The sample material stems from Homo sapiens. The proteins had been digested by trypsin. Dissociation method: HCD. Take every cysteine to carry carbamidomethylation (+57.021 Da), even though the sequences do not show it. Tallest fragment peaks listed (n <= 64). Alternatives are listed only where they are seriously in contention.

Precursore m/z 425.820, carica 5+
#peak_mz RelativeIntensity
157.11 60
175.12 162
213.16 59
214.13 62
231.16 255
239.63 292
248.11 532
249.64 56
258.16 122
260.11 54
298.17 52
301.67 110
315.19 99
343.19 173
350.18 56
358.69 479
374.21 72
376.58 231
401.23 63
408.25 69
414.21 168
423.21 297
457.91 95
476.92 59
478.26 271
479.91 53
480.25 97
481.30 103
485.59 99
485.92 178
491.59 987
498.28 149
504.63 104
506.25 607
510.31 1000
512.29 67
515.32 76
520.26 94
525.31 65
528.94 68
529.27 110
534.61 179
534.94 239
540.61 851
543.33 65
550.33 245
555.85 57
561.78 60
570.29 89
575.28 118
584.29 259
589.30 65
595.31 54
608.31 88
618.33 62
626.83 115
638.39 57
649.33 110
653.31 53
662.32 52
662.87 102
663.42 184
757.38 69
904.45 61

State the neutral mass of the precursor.
2124.064 Da, obtained as 5 × (m/z − 1.00728).

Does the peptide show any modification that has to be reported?
No modification to report.

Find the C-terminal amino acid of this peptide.
Residue: arginine (R).

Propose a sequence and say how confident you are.
RWYFTREQLENSPSRR (prob. 99%)

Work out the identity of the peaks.
175.12,y1
258.16,y4²⁺
301.67,y5²⁺
358.69,y6²⁺
423.21,y7²⁺
608.31,y10²⁺
457.91,y11³⁺
491.59,y12³⁺
540.61,y13³⁺
343.19,b2
506.25,b3
653.31,b4
520.26,b7²⁺
584.29,b8²⁺
157.11,y1-H2O
401.23,y3-NH3
498.28,y4-NH3
249.64,y4-NH3²⁺
350.18,y6-NH3²⁺
414.21,y7-H2O²⁺
575.28,b8-H2O²⁺
315.19,a2
478.26,a3

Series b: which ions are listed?
b2, b3, b4, b7 and b8.

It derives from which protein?
Cyclin-T1 (CCNT1, O60563), residues 11 to 26.